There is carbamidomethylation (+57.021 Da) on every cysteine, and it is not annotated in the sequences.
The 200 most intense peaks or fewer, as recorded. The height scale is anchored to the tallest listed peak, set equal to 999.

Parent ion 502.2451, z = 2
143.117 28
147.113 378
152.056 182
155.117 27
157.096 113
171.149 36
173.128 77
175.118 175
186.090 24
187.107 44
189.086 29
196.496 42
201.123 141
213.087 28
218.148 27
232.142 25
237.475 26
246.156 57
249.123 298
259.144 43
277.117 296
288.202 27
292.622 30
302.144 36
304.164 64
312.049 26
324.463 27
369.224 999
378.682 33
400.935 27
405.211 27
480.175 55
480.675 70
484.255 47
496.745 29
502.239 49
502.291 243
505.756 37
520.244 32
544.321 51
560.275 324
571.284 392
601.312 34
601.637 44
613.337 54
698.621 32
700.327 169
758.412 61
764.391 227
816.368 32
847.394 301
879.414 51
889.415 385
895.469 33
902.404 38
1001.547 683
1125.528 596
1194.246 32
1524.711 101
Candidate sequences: {"GVFESDPPR": 0.99}
Mods: none; Theoretical neutral mass: 1002.4771 Da; Bond coverage: 6 of 8; Precursor neutral mass: 1002.476 Da
Annotated peaks: 175.118 y1, 369.224 y3, 484.255 y4, 571.284 y5, 700.327 y6, 847.394 y7, 157.096 b2, 304.164 b3, 520.244 b5

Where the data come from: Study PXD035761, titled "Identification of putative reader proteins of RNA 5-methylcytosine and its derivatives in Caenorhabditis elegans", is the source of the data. Species sampled: Caenorhabditis elegans. Sample details: material: whole worm lysate, RNA bait pulldown; time: gravid adult; medium: NGM plates with E. coli HB101. The digest was prepared with trypsin. Acquisition instrument: Q Exactive. These are deconvoluted peaks, so an ion of higher charge, the precursor included, can appear at its 1+ m/z.